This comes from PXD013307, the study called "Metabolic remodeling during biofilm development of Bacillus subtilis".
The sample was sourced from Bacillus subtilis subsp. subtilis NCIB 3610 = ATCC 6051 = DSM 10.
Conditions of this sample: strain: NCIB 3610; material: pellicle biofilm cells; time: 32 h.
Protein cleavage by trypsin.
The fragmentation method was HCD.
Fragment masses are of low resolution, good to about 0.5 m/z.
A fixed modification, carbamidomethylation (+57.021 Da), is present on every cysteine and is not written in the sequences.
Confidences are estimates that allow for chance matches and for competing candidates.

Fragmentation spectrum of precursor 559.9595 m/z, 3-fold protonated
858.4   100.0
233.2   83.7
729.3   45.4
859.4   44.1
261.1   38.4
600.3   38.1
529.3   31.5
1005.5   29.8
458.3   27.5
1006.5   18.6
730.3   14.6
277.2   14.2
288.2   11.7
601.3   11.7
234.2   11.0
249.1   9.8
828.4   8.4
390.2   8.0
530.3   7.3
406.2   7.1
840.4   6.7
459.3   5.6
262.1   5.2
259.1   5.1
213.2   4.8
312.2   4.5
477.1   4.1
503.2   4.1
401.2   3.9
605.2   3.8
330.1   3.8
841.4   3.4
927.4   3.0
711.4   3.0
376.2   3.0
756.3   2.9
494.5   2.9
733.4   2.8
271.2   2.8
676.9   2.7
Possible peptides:
1) VILFDYVGSGHSDLR (probable)
Elemental formula: C76H116N20O23
Precursor error: +2.6 ppm
Intensity explained: 7%
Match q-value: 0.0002
Protein match: Sigma factor SigB regulation protein RsbQ (rsbQ, O07015)
Organism: Bacillus subtilis
Measured neutral mass: 1676.857 Da
Fragment ions:
277.2  y8+++
288.2  y2
828.4  y8
213.2  b2
927.4  y9
676.9  y12++